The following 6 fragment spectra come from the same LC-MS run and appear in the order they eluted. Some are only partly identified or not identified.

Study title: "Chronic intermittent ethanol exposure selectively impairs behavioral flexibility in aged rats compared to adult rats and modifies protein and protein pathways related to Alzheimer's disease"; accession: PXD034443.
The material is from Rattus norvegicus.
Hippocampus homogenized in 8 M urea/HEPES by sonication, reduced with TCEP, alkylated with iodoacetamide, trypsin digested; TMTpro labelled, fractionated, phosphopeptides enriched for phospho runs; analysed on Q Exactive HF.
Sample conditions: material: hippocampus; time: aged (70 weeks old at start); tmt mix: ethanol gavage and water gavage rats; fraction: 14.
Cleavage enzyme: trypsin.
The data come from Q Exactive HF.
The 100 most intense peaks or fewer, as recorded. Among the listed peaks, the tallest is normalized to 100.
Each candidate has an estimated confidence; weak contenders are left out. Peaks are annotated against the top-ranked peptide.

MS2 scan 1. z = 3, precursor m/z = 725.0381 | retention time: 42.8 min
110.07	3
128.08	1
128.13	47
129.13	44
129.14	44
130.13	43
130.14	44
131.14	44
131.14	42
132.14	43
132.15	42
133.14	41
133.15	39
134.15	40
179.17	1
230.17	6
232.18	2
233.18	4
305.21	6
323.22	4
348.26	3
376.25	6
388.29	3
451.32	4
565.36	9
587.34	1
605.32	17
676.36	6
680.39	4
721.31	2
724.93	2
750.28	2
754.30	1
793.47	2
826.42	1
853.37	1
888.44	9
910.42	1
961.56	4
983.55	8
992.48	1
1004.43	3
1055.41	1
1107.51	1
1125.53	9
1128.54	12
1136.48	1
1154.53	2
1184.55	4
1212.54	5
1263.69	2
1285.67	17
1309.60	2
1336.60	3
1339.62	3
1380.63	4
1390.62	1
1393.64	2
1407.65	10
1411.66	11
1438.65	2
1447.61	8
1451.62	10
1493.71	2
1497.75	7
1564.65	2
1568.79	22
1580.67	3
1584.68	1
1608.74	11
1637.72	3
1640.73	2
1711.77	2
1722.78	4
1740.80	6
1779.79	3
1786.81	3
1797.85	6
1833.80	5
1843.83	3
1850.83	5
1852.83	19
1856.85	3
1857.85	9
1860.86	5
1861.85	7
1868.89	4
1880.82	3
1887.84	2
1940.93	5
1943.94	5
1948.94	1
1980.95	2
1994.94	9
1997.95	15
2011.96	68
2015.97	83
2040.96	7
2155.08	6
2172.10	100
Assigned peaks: 451.32 (y1+), 565.36 (y2+), 680.39 (y3+), 793.47 (y4+), 961.56 (y6+), 1263.69 (y9+), 1497.75 (y11+), 1568.79 (y12+), 1797.85 (y15+), 376.25 (b1+), 605.32 (b4+), 676.36 (b5+), 910.42 (b7+), 1212.54 (b10+), 1309.60 (b11+), 1380.63 (b12+), 1493.71 (b13+), 1608.74 (b14+), 1722.78 (b15+), 348.26 (a1+), 1184.55 (a10+), 305.21 (tag ion), 128.13 (tag reporter), 129.13 (tag reporter), 129.14 (tag reporter), 130.13 (tag reporter), 130.14 (tag reporter), 131.14 (tag reporter), 131.14 (tag reporter), 132.14 (tag reporter), 132.15 (tag reporter), 133.14 (tag reporter), 133.15 (tag reporter), 134.15 (tag reporter)
Sequence: [TMTpro]-AGGDAPDSSQPALDNK[TMTpro] with a sodium ion in place of a proton (+21.982 Da) (unlocalised)
Reliability: 0.90
Lower-ranked matches: n/a
From protein: CLIP-associating protein 2 (Clasp2, Q99JD4)
Species: Rattus norvegicus

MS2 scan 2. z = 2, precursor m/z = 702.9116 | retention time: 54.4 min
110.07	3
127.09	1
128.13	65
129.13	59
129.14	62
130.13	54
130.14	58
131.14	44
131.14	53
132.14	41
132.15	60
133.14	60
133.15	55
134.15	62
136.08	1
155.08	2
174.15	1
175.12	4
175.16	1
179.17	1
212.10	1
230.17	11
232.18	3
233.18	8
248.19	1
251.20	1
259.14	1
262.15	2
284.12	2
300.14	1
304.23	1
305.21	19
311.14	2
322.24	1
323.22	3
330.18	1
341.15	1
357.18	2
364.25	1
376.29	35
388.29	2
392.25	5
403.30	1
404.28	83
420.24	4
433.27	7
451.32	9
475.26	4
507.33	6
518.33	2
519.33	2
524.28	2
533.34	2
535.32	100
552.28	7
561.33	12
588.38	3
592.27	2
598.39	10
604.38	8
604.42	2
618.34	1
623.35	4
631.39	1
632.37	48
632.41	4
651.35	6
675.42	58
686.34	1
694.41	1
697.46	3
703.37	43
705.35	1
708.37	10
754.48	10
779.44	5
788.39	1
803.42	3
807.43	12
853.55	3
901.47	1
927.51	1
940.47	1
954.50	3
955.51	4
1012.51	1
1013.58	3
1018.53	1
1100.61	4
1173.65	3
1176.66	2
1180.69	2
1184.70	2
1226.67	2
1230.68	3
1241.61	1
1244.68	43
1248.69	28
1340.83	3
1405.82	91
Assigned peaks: 451.32 (y1+), 598.39 (y2+), 697.46 (y3+), 754.48 (y4+), 853.55 (y5+), 1013.58 (y6+), 392.25 (b1+), 552.28 (b2+), 651.35 (b3+), 708.37 (b4+), 807.43 (b5+), 954.50 (b6+), 364.25 (a1+), 524.28 (a2+), 623.35 (a3+), 779.44 (a5+), 305.21 (tag ion), 128.13 (tag reporter), 129.13 (tag reporter), 129.14 (tag reporter), 130.13 (tag reporter), 130.14 (tag reporter), 131.14 (tag reporter), 131.14 (tag reporter), 132.14 (tag reporter), 132.15 (tag reporter), 133.14 (tag reporter), 133.15 (tag reporter), 134.15 (tag reporter)
Sequence: [TMTpro]-SC[Carbamidomethyl]VGVFK[TMTpro]
Reliability: 0.85
Lower-ranked matches: another sequence or form (prob. 0.15)
Explained intensity: 53%
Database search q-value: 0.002
From protein: Endoplasmic reticulum chaperone BiP (Hspa5, P06761)
Species: Rattus norvegicus
Termini: one end was not made by the enzyme

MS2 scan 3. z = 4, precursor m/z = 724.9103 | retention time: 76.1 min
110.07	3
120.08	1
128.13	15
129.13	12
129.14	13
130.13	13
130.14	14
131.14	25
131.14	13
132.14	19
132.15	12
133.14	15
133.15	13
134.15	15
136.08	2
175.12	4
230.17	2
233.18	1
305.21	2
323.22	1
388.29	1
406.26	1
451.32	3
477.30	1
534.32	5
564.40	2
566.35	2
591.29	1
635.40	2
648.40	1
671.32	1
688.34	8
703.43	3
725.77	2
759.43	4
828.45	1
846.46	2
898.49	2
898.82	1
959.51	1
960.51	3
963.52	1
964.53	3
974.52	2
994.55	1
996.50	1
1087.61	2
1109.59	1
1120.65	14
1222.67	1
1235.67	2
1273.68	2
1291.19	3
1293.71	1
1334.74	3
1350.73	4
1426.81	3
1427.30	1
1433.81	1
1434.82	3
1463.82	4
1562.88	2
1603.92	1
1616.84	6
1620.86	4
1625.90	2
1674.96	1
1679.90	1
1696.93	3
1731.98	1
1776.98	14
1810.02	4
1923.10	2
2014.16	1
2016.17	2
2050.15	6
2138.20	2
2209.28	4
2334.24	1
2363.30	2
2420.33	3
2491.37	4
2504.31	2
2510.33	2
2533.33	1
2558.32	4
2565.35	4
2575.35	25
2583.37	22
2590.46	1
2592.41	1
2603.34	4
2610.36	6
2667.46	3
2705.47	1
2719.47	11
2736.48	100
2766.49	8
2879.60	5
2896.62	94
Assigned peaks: no ion series assigned
Sequence: no reliable match

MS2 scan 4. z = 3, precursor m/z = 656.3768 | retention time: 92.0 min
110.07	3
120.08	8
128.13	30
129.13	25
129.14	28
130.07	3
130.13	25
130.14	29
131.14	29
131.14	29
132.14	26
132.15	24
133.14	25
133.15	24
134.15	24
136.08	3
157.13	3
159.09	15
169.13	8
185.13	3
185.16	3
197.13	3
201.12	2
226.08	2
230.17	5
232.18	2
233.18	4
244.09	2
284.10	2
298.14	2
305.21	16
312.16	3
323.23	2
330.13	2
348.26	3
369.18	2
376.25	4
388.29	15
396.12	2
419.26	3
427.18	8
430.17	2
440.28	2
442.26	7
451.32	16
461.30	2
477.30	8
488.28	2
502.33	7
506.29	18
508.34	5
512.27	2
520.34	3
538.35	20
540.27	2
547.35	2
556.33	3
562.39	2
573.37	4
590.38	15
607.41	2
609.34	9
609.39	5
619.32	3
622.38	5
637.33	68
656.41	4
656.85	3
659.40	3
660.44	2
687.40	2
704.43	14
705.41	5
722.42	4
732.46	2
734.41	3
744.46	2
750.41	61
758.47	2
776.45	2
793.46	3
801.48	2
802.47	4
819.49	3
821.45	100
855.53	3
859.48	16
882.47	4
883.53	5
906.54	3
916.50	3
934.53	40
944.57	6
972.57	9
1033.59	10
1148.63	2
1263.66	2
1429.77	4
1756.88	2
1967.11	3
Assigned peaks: 451.32 (y1+), 538.35 (y2+), 609.39 (y3+), 819.49 (y5+), 419.26 (b1+), 506.29 (b2+), 637.33 (b3+), 750.41 (b4+), 821.45 (b5+), 934.53 (b6+), 1148.63 (b8+), 1429.77 (b11+), 520.34 (y2-H2O+), 801.48 (y5-H2O+), 802.47 (y5-NH3+), 916.50 (y6-H2O+), 488.28 (b2-H2O+), 619.32 (b3-H2O+), 609.34 (a3+), 722.42 (a4+), 793.46 (a5+), 906.54 (a6+), 1967.11 (precursor+), 157.13 (int. IA-CO), 185.13 (int. IA), 369.18 (int. N[Ammonia-loss]LAS), 305.21 (tag ion), 128.13 (tag reporter), 129.13 (tag reporter), 129.14 (tag reporter), 130.13 (tag reporter), 130.14 (tag reporter), 131.14 (tag reporter), 131.14 (tag reporter), 132.14 (tag reporter), 132.15 (tag reporter), 133.14 (tag reporter), 133.15 (tag reporter), 134.15 (tag reporter)
Sequence: [TMTpro]-NSMIALVDN[Ammonia-loss]LASK[TMTpro]
Reliability: 0.75
Lower-ranked matches: another sequence or form (prob. 0.25)

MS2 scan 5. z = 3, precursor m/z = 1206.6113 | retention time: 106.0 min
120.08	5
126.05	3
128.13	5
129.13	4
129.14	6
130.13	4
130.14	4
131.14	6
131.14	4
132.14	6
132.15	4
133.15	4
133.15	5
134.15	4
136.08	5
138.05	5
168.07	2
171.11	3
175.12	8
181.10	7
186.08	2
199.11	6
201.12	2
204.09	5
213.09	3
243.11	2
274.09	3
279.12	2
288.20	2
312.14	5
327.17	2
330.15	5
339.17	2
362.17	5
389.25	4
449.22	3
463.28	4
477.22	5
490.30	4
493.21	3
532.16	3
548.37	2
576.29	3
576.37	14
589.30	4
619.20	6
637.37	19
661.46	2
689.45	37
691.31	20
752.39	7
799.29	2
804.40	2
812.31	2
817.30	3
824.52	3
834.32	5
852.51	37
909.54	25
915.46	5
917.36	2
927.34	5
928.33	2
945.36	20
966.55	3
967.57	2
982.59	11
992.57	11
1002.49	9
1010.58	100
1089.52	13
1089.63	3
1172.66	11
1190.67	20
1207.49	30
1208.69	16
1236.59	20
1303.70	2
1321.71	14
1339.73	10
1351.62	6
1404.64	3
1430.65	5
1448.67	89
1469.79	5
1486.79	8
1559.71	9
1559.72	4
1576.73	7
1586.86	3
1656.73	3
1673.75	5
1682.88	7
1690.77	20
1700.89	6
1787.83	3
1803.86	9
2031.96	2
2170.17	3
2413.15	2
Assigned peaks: 175.12 (y1+), 288.20 (y2+), 389.25 (y3+), 490.30 (y4+), 637.37 (y5+), 752.39 (y6+), 915.46 (y7+), 1002.49 (y8+), 1089.52 (y9+), 1236.59 (y10+), 1351.62 (y11+), 1448.67 (y12+), 1576.73 (y13+), 1690.77 (y14+), 1803.86 (y15+), 2031.96 (y17+), 463.28 (b2+), 576.37 (b3+), 689.45 (b4+), 852.51 (b5+), 909.54 (b6+), 1010.58 (b7+), 1208.69 (b9+), 1339.73 (b10+), 1486.79 (b11+), 1700.89 (b13+), 1430.65 (y12-H2O+), 1559.71 (y13-NH3+), 1673.75 (y14-NH3+), 992.57 (b7-H2O+), 1089.63 (b8-H2O+), 1190.67 (b9-H2O+), 1321.71 (b10-H2O+), 1682.88 (b13-H2O+), 548.37 (a3+), 661.46 (a4+), 824.52 (a5+), 982.59 (a7+), 171.11 (int. TP-CO), 181.10 (int. TP-H2O), 199.11 (int. TP), 213.09 (int. PD), 243.11 (int. NQ), 279.12 (int. MF), 312.14 (int. PTM-H2O), 330.15 (int. PTM), 362.17 (int. FVD), 477.22 (int. PTMF), 493.21 (int. MFVD), 576.29 (int. PTMFV), 691.31 (int. PTMFVD), 120.08 (immonium F), 136.08 (immonium Y), 128.13 (tag reporter), 129.13 (tag reporter), 129.14 (tag reporter), 130.13 (tag reporter), 130.14 (tag reporter), 131.14 (tag reporter), 131.14 (tag reporter), 132.14 (tag reporter), 132.15 (tag reporter), 133.15 (tag reporter), 133.15 (tag reporter), 134.15 (tag reporter)
Sequence: [TMTpro]-GTLLYGTPTMFVDILNQPDFSSYDFTTIR as its M+1 isotope
Reliability: 0.99
Lower-ranked matches: n/a
Explained intensity: 81%
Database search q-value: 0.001

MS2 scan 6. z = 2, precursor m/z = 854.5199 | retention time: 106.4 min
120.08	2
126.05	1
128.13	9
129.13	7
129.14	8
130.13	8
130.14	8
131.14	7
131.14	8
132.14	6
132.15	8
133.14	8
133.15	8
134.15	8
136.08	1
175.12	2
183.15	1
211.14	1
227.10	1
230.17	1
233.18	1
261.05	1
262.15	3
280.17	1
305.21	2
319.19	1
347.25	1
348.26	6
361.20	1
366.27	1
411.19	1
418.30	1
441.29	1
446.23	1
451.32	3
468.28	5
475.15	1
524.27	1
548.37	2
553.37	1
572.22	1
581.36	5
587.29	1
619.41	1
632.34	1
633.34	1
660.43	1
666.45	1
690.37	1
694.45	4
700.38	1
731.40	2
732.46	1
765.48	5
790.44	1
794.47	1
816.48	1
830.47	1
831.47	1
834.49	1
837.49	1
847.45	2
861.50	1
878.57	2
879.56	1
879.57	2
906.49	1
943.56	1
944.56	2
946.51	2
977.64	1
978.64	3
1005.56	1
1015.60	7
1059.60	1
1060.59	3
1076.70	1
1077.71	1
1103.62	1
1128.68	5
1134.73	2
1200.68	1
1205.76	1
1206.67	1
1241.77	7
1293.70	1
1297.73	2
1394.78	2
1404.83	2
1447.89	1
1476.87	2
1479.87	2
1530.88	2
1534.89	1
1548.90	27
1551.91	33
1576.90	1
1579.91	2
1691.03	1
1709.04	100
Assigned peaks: 175.12 (y1+), 262.15 (y2+), 632.34 (y6+), 731.40 (y7+), 830.47 (y8+), 943.56 (y9+), 468.28 (b1+), 581.36 (b2+), 694.45 (b3+), 765.48 (b4+), 878.57 (b5+), 977.64 (b6+), 1076.70 (b7+), 553.37 (a2+), 666.45 (a3+), 136.08 (immonium Y), 305.21 (tag ion), 128.13 (tag reporter), 129.13 (tag reporter), 129.14 (tag reporter), 130.13 (tag reporter), 130.14 (tag reporter), 131.14 (tag reporter), 131.14 (tag reporter), 132.14 (tag reporter), 132.15 (tag reporter), 133.14 (tag reporter), 133.15 (tag reporter), 134.15 (tag reporter)
Sequence: [TMTpro]-YLIALVVGALESR
Reliability: 0.90
Lower-ranked matches: n/a
Explained intensity: 33%
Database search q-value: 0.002
From protein: Leukotriene A-4 hydrolase (Lta4h, P30349)
Species: Rattus norvegicus
Termini: one end was not made by the enzyme